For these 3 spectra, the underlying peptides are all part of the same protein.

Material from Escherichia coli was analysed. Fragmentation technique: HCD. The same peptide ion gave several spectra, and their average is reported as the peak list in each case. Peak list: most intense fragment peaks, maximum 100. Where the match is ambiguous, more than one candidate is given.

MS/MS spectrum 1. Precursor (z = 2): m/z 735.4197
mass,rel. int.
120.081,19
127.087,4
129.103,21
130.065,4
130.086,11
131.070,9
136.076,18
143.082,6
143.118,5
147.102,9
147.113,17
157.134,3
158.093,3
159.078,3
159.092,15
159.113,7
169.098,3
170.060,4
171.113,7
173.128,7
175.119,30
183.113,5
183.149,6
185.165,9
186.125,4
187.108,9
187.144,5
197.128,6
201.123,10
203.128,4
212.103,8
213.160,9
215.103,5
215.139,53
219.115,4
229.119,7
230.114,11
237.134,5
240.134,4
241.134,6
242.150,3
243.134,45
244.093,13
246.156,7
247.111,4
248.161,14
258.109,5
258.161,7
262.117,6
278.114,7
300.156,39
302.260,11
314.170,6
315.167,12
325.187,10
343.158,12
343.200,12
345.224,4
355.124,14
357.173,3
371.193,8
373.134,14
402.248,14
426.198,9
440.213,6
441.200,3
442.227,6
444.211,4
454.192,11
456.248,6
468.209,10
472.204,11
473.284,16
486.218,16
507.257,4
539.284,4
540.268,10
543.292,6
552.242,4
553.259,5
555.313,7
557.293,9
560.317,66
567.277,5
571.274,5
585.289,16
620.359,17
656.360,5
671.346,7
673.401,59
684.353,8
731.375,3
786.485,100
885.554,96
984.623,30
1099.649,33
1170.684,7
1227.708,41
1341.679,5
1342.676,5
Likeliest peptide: LEGADVVLISAGVAR - 99%
Ions assigned: 143.118 int(VA-CO); 158.093 y1-NH3; 159.078 int(SA); 171.113 int(VA); 173.128 int(IS-CO); 175.119 y1; 183.113 int(IS-H2O); 185.165 int(VL-CO); 187.108 int(DV-CO); 201.123 int(IS); 213.160 int(VL); 215.103 int(DV); 215.139 a2; 243.134 b2; 244.093 int(GAD); 246.156 y2; 258.109 int(EGA); 300.156 b3; 314.170 int(DVV); 315.167 int(SAGV); 343.158 int(GADV); 343.200 a4; 345.224 y3; 371.193 b4; 373.134 int(EGAD); 402.248 y4; 468.209 b5-H2O; 473.284 y5; 486.218 b5; 543.292 y6-NH3; 557.293 a6; 560.317 y6; 567.277 b6-H2O; 585.289 b6; 656.360 a7; 673.401 y7; 684.353 b7; 786.485 y8; 885.554 y9; 984.623 y10; 1099.649 y11; 1170.684 y12; 1227.708 y13

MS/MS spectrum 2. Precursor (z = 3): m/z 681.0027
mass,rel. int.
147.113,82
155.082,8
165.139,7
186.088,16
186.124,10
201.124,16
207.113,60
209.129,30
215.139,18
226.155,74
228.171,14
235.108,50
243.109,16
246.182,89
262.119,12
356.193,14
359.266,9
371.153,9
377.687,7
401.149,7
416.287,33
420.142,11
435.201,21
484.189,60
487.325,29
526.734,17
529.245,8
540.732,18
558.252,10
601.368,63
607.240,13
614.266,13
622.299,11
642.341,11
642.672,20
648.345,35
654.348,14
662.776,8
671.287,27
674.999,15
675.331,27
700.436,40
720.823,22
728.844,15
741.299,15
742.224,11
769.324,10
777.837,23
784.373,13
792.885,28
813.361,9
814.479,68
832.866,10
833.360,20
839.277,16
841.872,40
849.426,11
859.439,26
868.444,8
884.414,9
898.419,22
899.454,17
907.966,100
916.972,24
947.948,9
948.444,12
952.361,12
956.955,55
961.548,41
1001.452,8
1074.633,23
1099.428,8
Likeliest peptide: KPGMDRS(ph)DLFNVNAGIVK - 99%
Ions assigned: 147.113 y1; 155.082 int(PG); 186.088 int(NA); 209.129 b2-NH3; 226.155 b2; 228.171 y2-H2O; 243.109 int(NAG); 246.182 y2; 262.119 int(FN); 356.193 int(NAGI); 359.266 y3; 377.687 b7-H3PO4²⁺; 401.149 int(PGMD); 416.287 y4; 435.201 b8-H3PO4²⁺; 484.189 b8²⁺; 487.325 y5; 529.245 b5; 540.732 b9²⁺; 601.368 y6; 614.266 b10²⁺; 622.299 b11-H3PO4²⁺; 648.345 precursor-H3PO4³⁺; 662.776 b11-NH3²⁺; 671.287 b11²⁺; 674.999 precursor-H2O³⁺; 675.331 precursor-NH3³⁺; 700.436 y7; 720.823 b12²⁺; 769.324 b13-NH3²⁺; 777.837 b13²⁺; 792.885 b15-H3PO4²⁺; 813.361 b14²⁺; 814.479 y8; 832.866 b15-H2O²⁺; 833.360 b15-NH3²⁺; 841.872 b15²⁺; 849.426 b16-H3PO4²⁺; 859.439 y16-H3PO4²⁺; 898.419 b16²⁺; 907.966 y17-H3PO4²⁺; 947.948 b17²⁺; 948.444 y17-NH3²⁺; 956.955 y17²⁺; 961.548 y9; 1074.633 y10

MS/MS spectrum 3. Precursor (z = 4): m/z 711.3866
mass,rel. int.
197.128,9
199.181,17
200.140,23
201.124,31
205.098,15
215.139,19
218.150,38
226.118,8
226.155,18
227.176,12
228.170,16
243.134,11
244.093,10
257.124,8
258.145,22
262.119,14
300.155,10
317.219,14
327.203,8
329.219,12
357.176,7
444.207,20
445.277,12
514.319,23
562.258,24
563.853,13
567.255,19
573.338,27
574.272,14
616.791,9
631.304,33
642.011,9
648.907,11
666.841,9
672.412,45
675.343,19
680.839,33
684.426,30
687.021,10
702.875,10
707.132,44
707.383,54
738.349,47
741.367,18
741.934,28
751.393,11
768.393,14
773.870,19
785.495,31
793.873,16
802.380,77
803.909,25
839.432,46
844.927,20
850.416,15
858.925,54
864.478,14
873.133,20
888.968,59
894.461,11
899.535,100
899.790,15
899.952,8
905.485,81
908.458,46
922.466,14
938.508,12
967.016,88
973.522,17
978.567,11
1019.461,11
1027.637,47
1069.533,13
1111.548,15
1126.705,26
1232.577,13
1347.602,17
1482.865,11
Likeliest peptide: KPGMDRSDLFNVN(deam)AGIVKNLVQQVAK - 99%
Ions assigned: 200.140 y2-H2O; 201.124 y2-NH3; 218.150 y2; 226.155 b2; 228.170 int(VK); 244.093 int(N(deam)AG); 257.124 int(QQ); 262.119 int(FN); 317.219 y3; 327.203 int(NLV); 357.176 int(N(deam)AGI); 444.207 b8²⁺; 445.277 y4; 514.319 y9²⁺; 563.853 y10²⁺; 573.338 y5; 631.304 b11²⁺; 648.907 y12²⁺; 672.412 y6; 680.839 b12²⁺; 684.426 y13²⁺; 707.132 precursor-NH3⁴⁺; 707.383 precursor-NH3⁴⁺ 13C; 738.349 b13²⁺; 741.934 y14²⁺; 773.870 b14²⁺; 785.495 y7; 793.873 b15-NH3²⁺; 802.380 b15²⁺; 850.416 b16-NH3²⁺; 858.925 b16²⁺; 873.133 y24³⁺; 899.535 y8; 899.952 b17-NH3²⁺; 905.485 y25³⁺; 908.458 b17²⁺; 978.567 y18²⁺; 1027.637 y9; 1126.705 y10; 1482.865 y14

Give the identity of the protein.
Malate dehydrogenase (mdh, P61889).

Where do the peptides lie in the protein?
LEGADVVLISAGVAR (67-81), KPGMDRSDLFNVNAGIVK (82-99), KPGMDRSDLFNVNAGIVKNLVQQVAK (82-107).

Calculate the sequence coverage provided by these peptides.
41 of 312 residues covered (13%).